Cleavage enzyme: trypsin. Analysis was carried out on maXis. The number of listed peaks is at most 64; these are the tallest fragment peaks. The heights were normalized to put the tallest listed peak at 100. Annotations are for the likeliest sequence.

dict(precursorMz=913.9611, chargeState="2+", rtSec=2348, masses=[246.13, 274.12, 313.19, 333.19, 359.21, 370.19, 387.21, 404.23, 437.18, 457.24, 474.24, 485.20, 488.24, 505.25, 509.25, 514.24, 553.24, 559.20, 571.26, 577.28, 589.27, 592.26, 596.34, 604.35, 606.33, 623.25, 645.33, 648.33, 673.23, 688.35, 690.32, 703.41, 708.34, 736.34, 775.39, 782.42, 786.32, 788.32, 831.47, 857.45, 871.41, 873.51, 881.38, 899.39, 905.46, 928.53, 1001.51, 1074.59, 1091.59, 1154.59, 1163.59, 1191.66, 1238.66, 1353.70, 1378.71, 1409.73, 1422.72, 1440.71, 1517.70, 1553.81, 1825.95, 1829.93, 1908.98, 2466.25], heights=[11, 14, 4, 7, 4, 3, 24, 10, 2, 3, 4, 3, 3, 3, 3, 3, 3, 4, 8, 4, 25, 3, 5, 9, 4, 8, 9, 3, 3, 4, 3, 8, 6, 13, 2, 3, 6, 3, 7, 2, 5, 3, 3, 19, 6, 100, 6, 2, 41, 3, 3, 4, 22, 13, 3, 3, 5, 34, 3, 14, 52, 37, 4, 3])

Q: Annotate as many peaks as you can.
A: [(333.19, "y2"), (404.23, "y3"), (604.35, "y5"), (703.41, "y6"), (831.47, "y8"), (928.53, "y9"), (1091.59, "y10"), (1238.66, "y11"), (1353.70, "y12"), (1440.71, "y13"), (1553.81, "y14"), (274.12, "b2"), (387.21, "b3"), (474.24, "b4"), (589.27, "b5"), (736.34, "b6"), (899.39, "b7"), (1422.72, "y13-H2O"), (571.26, "b5-H2O"), (881.38, "b7-H2O"), (246.13, "a2"), (359.21, "a3"), (708.34, "a6"), (871.41, "a7"), (905.46, "prec-NH3^2+")]

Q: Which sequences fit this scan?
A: C(+57.02)LISDFYPGAVTVAWK (prob. 99%)

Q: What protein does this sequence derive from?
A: Immunoglobulin lambda-1 light chain (P0DOX8), residues 138 to 153 (not unique: other genes encoding it, 4).

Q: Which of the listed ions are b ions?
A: b2, b3, b4, b5, b6 and b7.